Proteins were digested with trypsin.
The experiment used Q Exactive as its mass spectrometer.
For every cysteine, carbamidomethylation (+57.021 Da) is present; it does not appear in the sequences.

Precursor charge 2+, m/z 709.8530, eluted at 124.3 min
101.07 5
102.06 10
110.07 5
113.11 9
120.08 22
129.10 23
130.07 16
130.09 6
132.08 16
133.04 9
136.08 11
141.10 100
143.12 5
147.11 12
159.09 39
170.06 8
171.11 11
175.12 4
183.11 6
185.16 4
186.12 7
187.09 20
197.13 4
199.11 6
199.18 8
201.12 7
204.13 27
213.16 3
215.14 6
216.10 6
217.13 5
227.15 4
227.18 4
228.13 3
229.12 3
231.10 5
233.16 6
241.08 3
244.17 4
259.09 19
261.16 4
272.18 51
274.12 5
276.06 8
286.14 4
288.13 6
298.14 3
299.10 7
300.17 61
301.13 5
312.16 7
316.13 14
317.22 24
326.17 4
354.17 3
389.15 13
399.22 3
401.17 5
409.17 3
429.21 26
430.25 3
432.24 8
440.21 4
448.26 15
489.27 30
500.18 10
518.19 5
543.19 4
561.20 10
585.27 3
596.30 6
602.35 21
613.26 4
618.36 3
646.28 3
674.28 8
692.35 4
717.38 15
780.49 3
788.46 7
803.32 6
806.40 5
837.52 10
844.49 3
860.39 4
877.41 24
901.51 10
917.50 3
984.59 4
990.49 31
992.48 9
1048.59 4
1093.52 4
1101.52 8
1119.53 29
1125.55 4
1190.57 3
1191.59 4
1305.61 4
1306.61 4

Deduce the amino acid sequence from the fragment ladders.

The precursor m/z of 709.8530 at charge 2+ translates to a neutral mass of 1417.691 Da.

y fragments, read from the C-terminus, starting with one water and one proton (19.018):
y1 147.11: +128.09 = K
y2 204.13: +57.02 = G
y3 317.22: +113.09 = L/I
y4 432.24: +115.02 = D
y5 489.27: +57.03 = G
y6 602.35: +113.08 = L/I
y7 717.38: +115.03 = D
y8 877.41: +160.03 = C(+57.02)
y9 990.49: +113.08 = L/I
y10 1119.53: +129.04 = E
y11 1305.61: +186.08 = W
From the last y ion to the intact peptide (MH+): 113.09 = L/I

b series, read from the N-terminus, beginning at a proton (1.007):
b2 300.17: +299.16 = a gap that may be L/I + W (this step gives no order)
b3 429.21: +129.04 = E

The peptide in the match is IWELCDIGDIGK, at 1417.691 Da by calculation. The mass differences alone cannot distinguish L from I.

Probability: 99%
Peak identities: 102.06 is E immonium | 129.10 is y1-H2O | 130.09 is y1-NH3 | 133.04 is C(cam) immonium | 147.11 is y1 | 159.09 is W immonium | 186.12 is y2-H2O | 204.13 is y2 | 272.18 is a2 | 286.14 is int(DIG) | 300.17 is b2 | 317.22 is y3 | 389.15 is int(LCD) | 399.22 is int(IGDI) | 401.17 is int(DIGD) | 429.21 is b3 | 432.24 is y4 | 489.27 is y5 | 518.19 is int(ELCD) | 602.35 is y6 | 717.38 is y7 | 877.41 is y8 | 990.49 is y9 | 1101.52 is y10-H2O | 1119.53 is y10 | 1305.61 is y11 | 1306.61 is y11 isotope